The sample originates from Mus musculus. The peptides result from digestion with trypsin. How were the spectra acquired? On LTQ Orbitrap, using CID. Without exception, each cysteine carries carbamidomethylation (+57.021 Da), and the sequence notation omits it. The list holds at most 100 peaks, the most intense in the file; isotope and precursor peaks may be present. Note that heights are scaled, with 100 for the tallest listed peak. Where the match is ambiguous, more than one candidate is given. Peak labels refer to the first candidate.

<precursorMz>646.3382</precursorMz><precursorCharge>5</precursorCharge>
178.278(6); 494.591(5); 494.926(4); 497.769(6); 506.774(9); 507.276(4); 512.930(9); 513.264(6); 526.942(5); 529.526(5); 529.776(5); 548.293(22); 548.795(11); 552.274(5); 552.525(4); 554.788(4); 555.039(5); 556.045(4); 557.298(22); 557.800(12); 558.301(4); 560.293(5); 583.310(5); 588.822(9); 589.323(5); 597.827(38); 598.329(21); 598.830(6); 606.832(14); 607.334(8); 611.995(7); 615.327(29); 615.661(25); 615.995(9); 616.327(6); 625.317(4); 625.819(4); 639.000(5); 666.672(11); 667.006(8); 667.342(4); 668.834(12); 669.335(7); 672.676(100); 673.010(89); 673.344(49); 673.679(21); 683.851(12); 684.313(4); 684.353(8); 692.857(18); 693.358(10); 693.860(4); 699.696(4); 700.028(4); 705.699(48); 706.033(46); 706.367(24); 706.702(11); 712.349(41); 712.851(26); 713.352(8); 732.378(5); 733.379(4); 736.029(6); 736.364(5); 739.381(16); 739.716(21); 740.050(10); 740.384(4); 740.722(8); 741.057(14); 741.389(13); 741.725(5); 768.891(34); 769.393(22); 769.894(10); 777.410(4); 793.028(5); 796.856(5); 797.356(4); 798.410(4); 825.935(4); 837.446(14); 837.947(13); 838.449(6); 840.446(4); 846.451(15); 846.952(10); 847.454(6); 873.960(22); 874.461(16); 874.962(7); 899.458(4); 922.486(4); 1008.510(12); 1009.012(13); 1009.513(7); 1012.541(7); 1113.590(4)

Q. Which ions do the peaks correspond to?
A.
y11++ 625.317
y12++ 668.834
y13++ 712.349
y14++ 768.891
y14+++ 512.930
y16++ 873.960
y17++ 922.486
y17+++ 615.327
y19++ 1008.510
y19+++ 672.676
y20+++ 705.699
y21+++ 739.381
b8 798.410
b9 899.458
b10 1012.541
b10++ 506.774
b11 1113.590
b11++ 557.298
b12++ 606.832
b14++ 692.857
b17++ 846.451
b10-H2O++ 497.769
b11-H2O++ 548.293
b12-H2O++ 597.827
b14-H2O++ 683.851
b15-H2O++ 732.378
b17-H2O++ 837.446
b10++ M+1 507.276
y14+++ M+1 513.264
b11-H2O++ M+1 548.795
b11++ M+1 557.800
b11++ M+2 558.301
b12-H2O++ M+1 598.329
b12-H2O++ M+2 598.830
b12++ M+1 607.334
y17+++ M+1 615.661
y17+++ M+2 615.995
y17+++ M+3 616.327
y11++ M+1 625.819
y12++ M+1 669.335
y19+++ M+1 673.010
y19+++ M+2 673.344
y19+++ M+3 673.679
b14-H2O++ M+1 684.353
b14++ M+1 693.358
b14++ M+2 693.860
y20+++ M+1 706.033
y20+++ M+2 706.367
y20+++ M+3 706.702
y13++ M+1 712.851
y13++ M+2 713.352
y21+++ M+1 739.716
y21+++ M+2 740.050
y21+++ M+3 740.384
y14++ M+1 769.393
y14++ M+2 769.894
b17-H2O++ M+1 837.947
b17-H2O++ M+2 838.449
b17++ M+1 846.952
b17++ M+2 847.454
y16++ M+1 874.461
y16++ M+2 874.962
y19++ M+1 1009.012
y19++ M+2 1009.513

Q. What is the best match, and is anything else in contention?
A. VGAGEREVTLTVN(+0.98)GPPIISSTQTQHALHGEK (confidence 98%)

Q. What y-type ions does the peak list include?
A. y11, y12, y13, y14, y16, y17, y19, y20 and y21.

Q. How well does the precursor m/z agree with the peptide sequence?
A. m/z (calc) = 646.3389; error = -1.1 ppm.

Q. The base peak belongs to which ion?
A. Peak at m/z 672.676, assigned y19+++: the last 19 residues (NGPPIISSTQTQHALHGEK), charge 3+.